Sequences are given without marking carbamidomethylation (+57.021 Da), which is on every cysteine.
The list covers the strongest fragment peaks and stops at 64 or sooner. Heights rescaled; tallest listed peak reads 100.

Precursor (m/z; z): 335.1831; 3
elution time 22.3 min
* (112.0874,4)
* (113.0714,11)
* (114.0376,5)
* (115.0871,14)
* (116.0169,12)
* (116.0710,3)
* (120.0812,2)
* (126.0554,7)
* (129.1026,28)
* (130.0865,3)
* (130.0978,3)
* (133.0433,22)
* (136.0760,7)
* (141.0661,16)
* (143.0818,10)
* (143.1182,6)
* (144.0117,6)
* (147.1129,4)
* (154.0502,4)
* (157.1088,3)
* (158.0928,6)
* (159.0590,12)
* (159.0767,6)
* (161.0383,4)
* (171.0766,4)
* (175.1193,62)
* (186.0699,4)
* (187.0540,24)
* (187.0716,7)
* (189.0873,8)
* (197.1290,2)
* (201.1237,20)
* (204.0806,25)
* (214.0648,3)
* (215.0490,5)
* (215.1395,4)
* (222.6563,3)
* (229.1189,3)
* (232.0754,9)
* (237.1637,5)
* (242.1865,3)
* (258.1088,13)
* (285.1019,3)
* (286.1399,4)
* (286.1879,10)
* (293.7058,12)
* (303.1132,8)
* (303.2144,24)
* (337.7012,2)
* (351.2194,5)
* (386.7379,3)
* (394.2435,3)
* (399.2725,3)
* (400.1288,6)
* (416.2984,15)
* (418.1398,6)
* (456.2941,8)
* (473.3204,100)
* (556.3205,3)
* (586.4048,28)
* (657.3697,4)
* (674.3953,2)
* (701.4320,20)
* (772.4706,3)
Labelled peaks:
* 112.0874 = immonium R-NH3
* 115.0871 = internal AA-CO
* 133.0433 = a1
* 143.0818 = internal AA
* 157.1088 = y1-H2O
* 158.0928 = y1-NH3
* 159.0767 = internal AD-CO
* 175.1193 = y1
* 187.0716 = internal AD
* 201.1237 = internal DL-CO
* 204.0806 = a2
* 214.0648 = b2-H2O
* 229.1189 = internal DL
* 232.0754 = b2
* 237.1637 = y4++
* 242.1865 = internal LK
* 258.1088 = internal AAD
* 285.1019 = b3-H2O
* 286.1399 = internal DLG
* 286.1879 = y2-NH3
* 293.7058 = y5++
* 303.1132 = b3
* 303.2144 = y2
* 351.2194 = y6++
* 386.7379 = y7++
* 399.2725 = y3-NH3
* 400.1288 = b4-H2O
* 416.2984 = y3
* 418.1398 = b4
* 456.2941 = y4-NH3
* 473.3204 = y4
* 586.4048 = y5
* 701.4320 = y6
* 772.4706 = y7
Suggested sequence: CAADLGLKR (0.99)
Modified residues: only the fixed ones
Calculated monoisotopic mass: 1002.5280 Da
Precursor mass error: -0.6 ppm
Protein match: Adenosine 5'-monophosphoramidase HINT1 (Hint1, P70349)
Taxon: Mus musculus
Measured neutral mass: 1002.527 Da
Order not shown by the fragments: C1-A2

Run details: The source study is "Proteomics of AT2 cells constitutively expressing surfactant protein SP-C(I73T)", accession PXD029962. Organism(s): Mus musculus. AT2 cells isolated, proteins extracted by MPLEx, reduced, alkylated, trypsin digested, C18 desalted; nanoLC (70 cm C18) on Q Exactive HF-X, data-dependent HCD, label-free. Sample details: strain: C57BL/6J; material: isolated lung alveolar type 2 cells; genotype: Sftpc I73T knock-in (I73T/CreERT). The digesting enzyme was trypsin. Peptides were fragmented with HCD.